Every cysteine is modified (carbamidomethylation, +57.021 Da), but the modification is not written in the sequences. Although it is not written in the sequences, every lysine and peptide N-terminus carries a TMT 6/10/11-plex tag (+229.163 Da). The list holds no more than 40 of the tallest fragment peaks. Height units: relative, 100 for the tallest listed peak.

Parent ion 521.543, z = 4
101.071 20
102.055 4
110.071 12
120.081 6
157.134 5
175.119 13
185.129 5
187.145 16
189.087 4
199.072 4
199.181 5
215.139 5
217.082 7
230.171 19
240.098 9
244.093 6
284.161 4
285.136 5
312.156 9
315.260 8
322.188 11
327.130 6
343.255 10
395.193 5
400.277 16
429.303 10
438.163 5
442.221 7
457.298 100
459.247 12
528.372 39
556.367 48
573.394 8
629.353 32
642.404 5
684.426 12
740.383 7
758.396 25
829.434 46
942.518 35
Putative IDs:
1. IGGVQQDTILAEGLHFR: 99%
Modified residues: only the fixed ones
Molecular formula: C90[13C]4H152N25[15N]O27
Share of listed intensity explained: 91%
Protein's organism: Homo sapiens
Neutral mass: 2082.143 Da
Residues whose order the peaks leave open: Q6-I9, G13-L14
Identified fragments:
101.071 20 Imm-Q
102.055 4 Imm-E
110.071 12 Imm-H
120.081 6 Imm-F
157.134 5 LA-CO internal
175.119 13 y1
185.129 5 LA internal
187.145 16 TI-CO internal
189.087 4 DT-CO internal
199.072 4 DT-H2O internal
199.181 5 none
215.139 5 TI internal
217.082 7 DT internal
230.171 19 tag ion
240.098 9 none
244.093 6 QD internal
284.161 4 none
285.136 5 HF internal
312.156 9 none
315.260 8 a1
322.188 11 y2
327.130 6 none
343.255 10 b1
395.193 5 none
400.277 16 b2
429.303 10 a3
438.163 5 none
442.221 7 y3-NH3
457.298 100 b3
459.247 12 y3
528.372 39 a4
556.367 48 b4
573.394 8 none
629.353 32 y5
642.404 5 none
684.426 12 b5
740.383 7 y6-H2O
758.396 25 y6
829.434 46 y7
942.518 35 y8

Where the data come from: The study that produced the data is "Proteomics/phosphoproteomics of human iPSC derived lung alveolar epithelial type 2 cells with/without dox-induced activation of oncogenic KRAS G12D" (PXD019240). In terms of species, the sample is from Homo sapiens. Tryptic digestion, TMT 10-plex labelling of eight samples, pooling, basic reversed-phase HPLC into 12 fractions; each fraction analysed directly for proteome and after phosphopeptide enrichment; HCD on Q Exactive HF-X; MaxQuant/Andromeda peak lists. The sample: strain: iPSC line with NKX2-1 GFP and SFTPC tdTomato reporters; material: iPSC-derived alveolar epithelial type 2 cells; genotype: doxycycline-inducible KRAS G12D in AAVS1; extract: whole proteome; tmt mix: doxycycline vs vehicle. The proteins were cleaved with trypsin. Data acquired on Q Exactive HF-X. Charge deconvolution was applied to those fragments whose charge was readable.